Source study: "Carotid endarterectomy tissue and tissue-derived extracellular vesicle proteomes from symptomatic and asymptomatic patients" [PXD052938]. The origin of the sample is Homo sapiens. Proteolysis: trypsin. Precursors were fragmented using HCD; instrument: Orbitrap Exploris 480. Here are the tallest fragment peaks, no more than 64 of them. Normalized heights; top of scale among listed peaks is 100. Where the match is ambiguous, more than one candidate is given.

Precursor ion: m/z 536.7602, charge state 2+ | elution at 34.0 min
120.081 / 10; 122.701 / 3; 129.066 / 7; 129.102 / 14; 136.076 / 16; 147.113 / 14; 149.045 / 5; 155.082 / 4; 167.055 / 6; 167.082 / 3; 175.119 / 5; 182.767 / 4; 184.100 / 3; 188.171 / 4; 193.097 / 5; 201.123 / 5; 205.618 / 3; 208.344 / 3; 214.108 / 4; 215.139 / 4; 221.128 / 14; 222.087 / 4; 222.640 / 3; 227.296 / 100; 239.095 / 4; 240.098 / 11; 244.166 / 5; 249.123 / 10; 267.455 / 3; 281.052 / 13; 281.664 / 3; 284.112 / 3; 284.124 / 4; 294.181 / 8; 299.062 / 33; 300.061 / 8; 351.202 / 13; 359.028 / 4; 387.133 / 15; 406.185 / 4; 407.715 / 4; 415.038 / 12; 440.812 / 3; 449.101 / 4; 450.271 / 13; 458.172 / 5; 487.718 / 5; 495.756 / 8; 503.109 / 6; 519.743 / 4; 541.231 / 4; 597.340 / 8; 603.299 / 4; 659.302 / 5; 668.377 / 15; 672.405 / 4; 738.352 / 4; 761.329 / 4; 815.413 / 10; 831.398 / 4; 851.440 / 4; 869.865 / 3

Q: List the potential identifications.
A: EQM(+15.99)AFVGFK
How sure: 99%

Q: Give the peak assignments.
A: {"147.113": "y1", "294.181": "y2", "351.202": "y3", "450.271": "y4", "597.340": "y5", "668.377": "y6", "815.413": "y7", "129.102": "y1-18", "240.098": "b2-18", "387.133": "b3-18", "458.172": "b4-18", "761.329": "b7-18", "120.081": "imm F"}

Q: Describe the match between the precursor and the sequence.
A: Theoretical m/z = 536.7602, thus error = -0.1 ppm.

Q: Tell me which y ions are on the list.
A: y1, y2, y3, y4, y5, y6 and y7.

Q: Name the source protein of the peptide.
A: Cell migration-inducing and hyaluronan-binding protein (CEMIP, Q8WUJ3), residues 1320 to 1328.